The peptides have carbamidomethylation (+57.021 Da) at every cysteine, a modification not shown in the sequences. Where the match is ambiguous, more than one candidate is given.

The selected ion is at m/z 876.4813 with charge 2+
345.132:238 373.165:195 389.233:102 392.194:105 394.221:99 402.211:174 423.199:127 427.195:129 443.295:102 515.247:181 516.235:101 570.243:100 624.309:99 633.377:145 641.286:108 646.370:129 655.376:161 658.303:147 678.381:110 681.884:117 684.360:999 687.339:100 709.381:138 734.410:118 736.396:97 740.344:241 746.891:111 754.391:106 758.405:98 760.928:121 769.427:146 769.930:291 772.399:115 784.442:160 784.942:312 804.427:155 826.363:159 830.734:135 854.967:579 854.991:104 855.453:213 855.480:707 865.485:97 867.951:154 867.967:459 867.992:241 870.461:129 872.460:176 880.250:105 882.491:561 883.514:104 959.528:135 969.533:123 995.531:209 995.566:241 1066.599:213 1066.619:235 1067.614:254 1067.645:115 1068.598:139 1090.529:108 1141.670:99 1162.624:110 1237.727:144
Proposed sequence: VDASAAK[+43.0058]AIVVHGTELK, highly likely, 85%; or something unlisted, less likely, 15%
Mods: carbamylation on K7
Theoretical neutral mass: 1750.9577 Da
Bond coverage: 10 of 16
Precursor neutral mass: 1750.948 Da
Matched peaks: 373.17 = b4; 389.23 = y3; 515.25 = b6; 646.37 = y12-NH3 2+; 681.88 = y13-NH3 2+; 684.36 = y6; 740.34 = b8-NH3; 746.89 = b15 2+; 760.93 = y15-NH3 2+; 769.43 = y15 2+; 865.49 = y8-NH3; 867.97 = prec-NH3 2+; 870.46 = b9; 882.49 = y8; 969.53 = b10; 995.57 = y9; 1066.62 = y10; 1067.61 = y10 isotope; 1068.60 = b11; 1237.73 = y11

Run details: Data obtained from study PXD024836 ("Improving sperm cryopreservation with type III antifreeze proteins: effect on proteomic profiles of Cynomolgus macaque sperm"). Conditions of this sample: organism: Macaca fascicularis; material: sperm. The proteins had been digested by trypsin. Which instrument? timsTOF Pro.